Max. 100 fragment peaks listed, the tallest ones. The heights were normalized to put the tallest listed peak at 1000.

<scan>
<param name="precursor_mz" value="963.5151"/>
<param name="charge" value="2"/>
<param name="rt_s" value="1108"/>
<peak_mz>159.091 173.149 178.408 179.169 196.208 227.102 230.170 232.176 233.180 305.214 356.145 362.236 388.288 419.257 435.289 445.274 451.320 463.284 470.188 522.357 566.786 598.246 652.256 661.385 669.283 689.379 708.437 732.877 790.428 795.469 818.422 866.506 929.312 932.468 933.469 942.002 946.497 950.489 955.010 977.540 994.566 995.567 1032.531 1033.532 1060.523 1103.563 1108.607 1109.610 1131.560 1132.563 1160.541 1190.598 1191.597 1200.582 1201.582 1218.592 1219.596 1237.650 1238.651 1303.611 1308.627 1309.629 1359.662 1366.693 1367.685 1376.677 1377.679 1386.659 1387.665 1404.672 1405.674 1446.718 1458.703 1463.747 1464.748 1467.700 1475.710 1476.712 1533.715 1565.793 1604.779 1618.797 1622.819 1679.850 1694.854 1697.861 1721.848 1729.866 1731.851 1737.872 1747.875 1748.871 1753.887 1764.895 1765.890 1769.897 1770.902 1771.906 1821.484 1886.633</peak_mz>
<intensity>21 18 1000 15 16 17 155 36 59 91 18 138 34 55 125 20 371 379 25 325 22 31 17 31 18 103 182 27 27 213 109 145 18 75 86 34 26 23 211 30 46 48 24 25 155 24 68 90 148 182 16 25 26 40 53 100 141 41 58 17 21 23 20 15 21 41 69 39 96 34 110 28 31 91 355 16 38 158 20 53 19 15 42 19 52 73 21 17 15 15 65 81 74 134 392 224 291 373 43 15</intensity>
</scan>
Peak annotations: imm. W = 159.091; intact tag = 305.214; int PEE = 356.145; b1 = 362.236; a2 = 435.289; b2-H2O = 445.274; y1 = 451.320; b2 = 463.284; int PEEN = 470.188; y2 = 522.357; int PEENQ = 598.246; a4 = 661.385; int PEENQA = 669.283; b4 = 689.379; y3 = 708.437; a5 = 790.428; y4 = 795.469; b5 = 818.422; y5 = 866.506; b6 = 932.468; b6 isotope = 933.469; precursor-NH3^2+ = 955.010; y6-NH3 = 977.540; y6 = 994.566; y6 isotope = 995.567; a7 = 1032.531; a7 isotope = 1033.532; b7 = 1060.523; a8 = 1103.563; y7 = 1108.607; y7 isotope = 1109.610; b8 = 1131.560; b8 isotope = 1132.563; a9 = 1190.598; a9 isotope = 1191.597; b9-H2O = 1200.582; b9-H2O isotope = 1201.582; b9 = 1218.592; b9 isotope = 1219.596; y8 = 1237.650; y8 isotope = 1238.651; y9 = 1366.693; y9 isotope = 1367.685; a10 = 1376.677; b10-H2O = 1386.659; b10 = 1404.672; y10-NH3 = 1446.718; y10 = 1463.747; b11 = 1475.710
Call: [+304.2071]-GTPEENQASWAK[+304.2071]
Probability: 0.99
Lower-ranked matches: none found
Chemical formula: C72[13C]14H134N18[15N]4O27; Calculated mass: 1925.0140 Da; Precursor mass error: +0.9 ppm; Matched intensity: 49%; From protein: Jupiter microtubule associated homolog 1 (JPT1, Q9UK76); Termini: one end was not made by the enzyme

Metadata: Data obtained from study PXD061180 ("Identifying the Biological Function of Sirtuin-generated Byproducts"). Sample species: Homo sapiens. Experimental condition: strain: HCT116; material: cell lysate; extract: soluble fraction after 48-58 °C heat gradient; multiplexed treatments: water control, O-acetyl-ADP-ribose, ADP-ribose, nicotinamide, NAD, AMP (1 mM each). The peptides result from digestion with trypsin. Fragmentation by HCD; spectra measured on Orbitrap Fusion Lumos.